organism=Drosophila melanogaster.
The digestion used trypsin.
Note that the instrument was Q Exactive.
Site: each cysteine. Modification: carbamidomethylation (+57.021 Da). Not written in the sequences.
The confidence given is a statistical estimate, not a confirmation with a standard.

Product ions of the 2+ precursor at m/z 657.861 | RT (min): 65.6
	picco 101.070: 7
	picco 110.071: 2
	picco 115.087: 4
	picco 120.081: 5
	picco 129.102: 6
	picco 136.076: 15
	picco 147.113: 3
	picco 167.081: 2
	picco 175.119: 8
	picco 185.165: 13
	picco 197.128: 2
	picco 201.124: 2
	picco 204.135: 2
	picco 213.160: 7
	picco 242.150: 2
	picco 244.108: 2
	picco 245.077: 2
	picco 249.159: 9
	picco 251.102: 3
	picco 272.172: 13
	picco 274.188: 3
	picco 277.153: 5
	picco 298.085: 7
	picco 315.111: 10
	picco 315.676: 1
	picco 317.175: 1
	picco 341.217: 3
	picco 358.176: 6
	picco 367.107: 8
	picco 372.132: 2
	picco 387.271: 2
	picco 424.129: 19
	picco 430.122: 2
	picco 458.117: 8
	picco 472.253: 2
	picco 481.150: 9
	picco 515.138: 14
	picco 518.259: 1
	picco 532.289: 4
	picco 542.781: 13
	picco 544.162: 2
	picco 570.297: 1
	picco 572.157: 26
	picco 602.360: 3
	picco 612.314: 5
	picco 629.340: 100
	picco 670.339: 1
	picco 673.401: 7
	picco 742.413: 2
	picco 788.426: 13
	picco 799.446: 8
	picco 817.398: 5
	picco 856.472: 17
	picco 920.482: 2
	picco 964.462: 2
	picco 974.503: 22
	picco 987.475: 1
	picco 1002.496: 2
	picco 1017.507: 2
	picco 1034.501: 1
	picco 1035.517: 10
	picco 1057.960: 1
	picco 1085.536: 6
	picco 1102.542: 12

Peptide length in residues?
It contains 11 residues.

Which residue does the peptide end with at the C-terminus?
It is arginine (R).

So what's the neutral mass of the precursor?
The m/z less the proton mass (1.00728), all multiplied by 2, is 1313.707 Da.

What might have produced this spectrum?
VLQWDANTIVR
Est. probability: 99%

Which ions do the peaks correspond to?
101.07 immonium Q, 175.12 y(1), 185.17 a(2), 213.16 b(2), 274.19 y(2), 341.22 b(3), 387.27 y(3), 542.78 y(9)-H2O^2+, 602.36 y(5), 673.40 y(6), 788.43 y(7), 974.50 y(8), 1085.54 y(9)-NH3